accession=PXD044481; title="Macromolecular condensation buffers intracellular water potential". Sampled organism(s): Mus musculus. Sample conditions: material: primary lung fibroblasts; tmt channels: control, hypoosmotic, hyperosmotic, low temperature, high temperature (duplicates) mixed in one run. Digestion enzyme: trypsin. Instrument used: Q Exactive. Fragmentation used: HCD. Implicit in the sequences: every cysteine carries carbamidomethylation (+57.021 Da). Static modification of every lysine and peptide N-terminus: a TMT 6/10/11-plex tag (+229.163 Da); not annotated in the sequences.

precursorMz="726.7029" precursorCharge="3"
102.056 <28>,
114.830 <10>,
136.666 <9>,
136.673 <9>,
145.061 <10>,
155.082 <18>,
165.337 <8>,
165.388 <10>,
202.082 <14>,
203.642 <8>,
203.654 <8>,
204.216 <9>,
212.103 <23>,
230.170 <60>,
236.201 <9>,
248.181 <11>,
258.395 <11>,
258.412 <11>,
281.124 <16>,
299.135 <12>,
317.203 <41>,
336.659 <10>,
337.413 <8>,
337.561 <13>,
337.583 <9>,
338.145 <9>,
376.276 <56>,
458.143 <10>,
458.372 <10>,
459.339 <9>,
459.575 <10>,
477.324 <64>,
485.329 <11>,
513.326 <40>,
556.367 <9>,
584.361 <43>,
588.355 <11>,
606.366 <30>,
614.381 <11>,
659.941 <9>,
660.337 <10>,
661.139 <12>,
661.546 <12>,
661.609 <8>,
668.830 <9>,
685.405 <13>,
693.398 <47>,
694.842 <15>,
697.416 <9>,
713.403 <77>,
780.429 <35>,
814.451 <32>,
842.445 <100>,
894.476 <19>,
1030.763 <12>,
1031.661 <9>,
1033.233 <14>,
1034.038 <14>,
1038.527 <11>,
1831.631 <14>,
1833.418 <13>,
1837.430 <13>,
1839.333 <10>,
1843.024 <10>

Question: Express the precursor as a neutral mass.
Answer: Result 2177.087 Da; calc: (m/z − 1.00728) × 3.

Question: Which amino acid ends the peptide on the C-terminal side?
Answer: K, that is, lysine.

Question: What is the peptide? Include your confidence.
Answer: SPVAEEPGGSGSNSSETK
P(correct): 99%
Not ruled out: none

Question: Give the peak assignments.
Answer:
y1 376.276
y2 477.324
y3 606.366
y4 693.398
y5 780.429
y6 894.476
y8 1038.527
y12 2+ 668.830
b1 317.203
b3 513.326
b4 584.361
b5 713.403
b6 842.445
y3-H2O 588.355
a3 485.329
a4 556.367
a5 685.405
a6 814.451
int(GS) 145.061
int(PG) 155.082
int(SN) 202.082
int(PGG) 212.103
int(PGGS) 299.135
immonium E 102.056
tag ion 230.170

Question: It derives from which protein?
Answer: SH3 domain-binding protein 5-like (Sh3bp5l, Q99LH9), residues 30 to 47 (other genes whose proteins hold it: 1).

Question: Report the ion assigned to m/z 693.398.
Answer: The ion y4 gives the peak at m/z 693.398; it corresponds to the last 4 residues (SETK), charge 1+.

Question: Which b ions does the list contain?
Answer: b1, b3, b4, b5 and b6.

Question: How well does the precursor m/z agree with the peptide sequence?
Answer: Since the calculated m/z is 726.7024, the error works out to +0.7 ppm.